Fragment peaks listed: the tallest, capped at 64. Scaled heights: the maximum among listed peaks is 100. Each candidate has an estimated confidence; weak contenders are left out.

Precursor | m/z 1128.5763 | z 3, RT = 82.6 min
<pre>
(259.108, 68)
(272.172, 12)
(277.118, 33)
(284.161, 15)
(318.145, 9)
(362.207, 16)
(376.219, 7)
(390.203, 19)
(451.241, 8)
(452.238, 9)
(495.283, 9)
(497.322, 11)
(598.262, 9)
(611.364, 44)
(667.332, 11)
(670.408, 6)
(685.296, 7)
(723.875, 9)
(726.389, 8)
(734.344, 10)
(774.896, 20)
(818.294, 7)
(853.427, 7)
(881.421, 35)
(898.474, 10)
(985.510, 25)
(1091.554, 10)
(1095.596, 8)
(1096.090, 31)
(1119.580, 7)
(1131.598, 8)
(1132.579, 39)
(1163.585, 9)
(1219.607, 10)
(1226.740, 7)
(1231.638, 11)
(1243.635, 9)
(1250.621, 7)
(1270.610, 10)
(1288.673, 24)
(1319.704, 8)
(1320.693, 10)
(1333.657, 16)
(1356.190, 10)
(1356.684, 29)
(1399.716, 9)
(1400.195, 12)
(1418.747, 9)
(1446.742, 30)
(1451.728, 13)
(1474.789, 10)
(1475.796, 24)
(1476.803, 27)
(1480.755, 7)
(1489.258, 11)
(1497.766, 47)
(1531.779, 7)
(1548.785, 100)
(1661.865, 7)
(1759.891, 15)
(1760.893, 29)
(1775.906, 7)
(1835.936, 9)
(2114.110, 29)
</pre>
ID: [+42.0106]-SFIPVSPESHFPIQNLPYGVFSTADNPKPR, probability 0.99
Molecular formula: C157H231N39O45; Matched intensity: 62%; Bond coverage: 19 of 29; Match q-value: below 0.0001; Measured neutral mass: 3382.707 Da
Matched peaks: 259.108 is b2-18, 272.172 is y2, 277.118 is b2, 284.161 is int. PVS, 318.145 is int. PYG, 362.207 is a3, 390.203 is b3, 497.322 is y4, 598.262 is int. PESHF, 611.364 is y5, 726.389 is y6, 774.896 is y14^2, 853.427 is b15-17^2, 898.474 is y8, 985.510 is y9, 1132.579 is y10, 1231.638 is y11, 1243.635 is b22^2, 1270.610 is b11, 1288.673 is y12, 1356.190 is y24^2, 1356.684 is y24^2+i, 1399.716 is y25^2, 1451.728 is y13, 1480.755 is b13, 1489.258 is y27-17^2, 1497.766 is y27^2, 1548.785 is y14, 1661.865 is y15, 1775.906 is y16, 1835.936 is b16, 2114.110 is y19

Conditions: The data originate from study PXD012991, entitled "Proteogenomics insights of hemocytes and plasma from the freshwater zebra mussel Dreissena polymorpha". organism=Dreissena polymorpha. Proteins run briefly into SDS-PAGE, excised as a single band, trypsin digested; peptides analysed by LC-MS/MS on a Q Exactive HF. Enzyme used for proteolysis: trypsin.